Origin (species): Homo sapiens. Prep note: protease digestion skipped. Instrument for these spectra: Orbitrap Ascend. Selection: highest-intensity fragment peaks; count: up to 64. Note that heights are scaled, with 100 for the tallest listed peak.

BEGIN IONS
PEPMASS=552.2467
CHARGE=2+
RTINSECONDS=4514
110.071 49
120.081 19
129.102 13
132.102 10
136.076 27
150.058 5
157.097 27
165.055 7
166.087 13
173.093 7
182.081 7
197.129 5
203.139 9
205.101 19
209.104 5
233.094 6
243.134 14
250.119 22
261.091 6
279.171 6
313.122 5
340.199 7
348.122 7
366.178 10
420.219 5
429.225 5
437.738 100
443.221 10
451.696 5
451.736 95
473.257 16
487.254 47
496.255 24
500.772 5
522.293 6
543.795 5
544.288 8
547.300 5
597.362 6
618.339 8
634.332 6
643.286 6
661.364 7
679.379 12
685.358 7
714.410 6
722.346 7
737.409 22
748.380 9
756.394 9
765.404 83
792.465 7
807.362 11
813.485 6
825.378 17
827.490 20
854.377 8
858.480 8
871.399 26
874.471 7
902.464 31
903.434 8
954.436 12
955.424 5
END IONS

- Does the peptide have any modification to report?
  No reportable modification.

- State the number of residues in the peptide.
  Number of residues: 9.

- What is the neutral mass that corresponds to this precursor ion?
  That works out to 1102.479 Da: (m/z − 1.00728) × 2.

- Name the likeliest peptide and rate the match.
  TMDIHLNEM
Conf.: near certain, 99%

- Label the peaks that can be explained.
  110.071,imm. H
871.399,y7
205.101,a2
825.378,b7
954.436,b8
854.377,y7-17
348.122,b3
643.286,y5
261.091,y2-18
233.094,b2
150.058,y1
Another precursor seems to contribute: NYLRAFHAL, charge 2, m/z 552.80; its peaks: y1 132.102, y2 203.139, y3 340.199, b4 547.300, b5 618.339, b6 765.404, y7 827.490, b7 902.464